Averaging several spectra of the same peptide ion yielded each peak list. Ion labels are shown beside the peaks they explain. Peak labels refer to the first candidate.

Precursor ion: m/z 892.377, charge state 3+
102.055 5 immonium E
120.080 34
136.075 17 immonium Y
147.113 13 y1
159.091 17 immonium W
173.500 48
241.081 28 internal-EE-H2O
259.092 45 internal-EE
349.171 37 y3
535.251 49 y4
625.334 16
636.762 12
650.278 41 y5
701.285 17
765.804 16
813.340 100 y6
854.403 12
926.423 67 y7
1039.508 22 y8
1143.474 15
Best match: (ac)-EIM(ox)WINDC(cam)EEEELLYDWSDK (good, 90%)
Mods: acetylation on the N-terminus, oxidation on M3 and carbamidomethylation on C8 | Formula: C117H167N25O43S2 | Calculated mass: 2674.1091 Da | Protein match: Desmoplakin (DSP, P15924) | Protein positions: 282-301 | Order taken from the database: E1-E12, S18-D19

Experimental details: Species of origin: Homo sapiens. Fragmentation mode: HCD.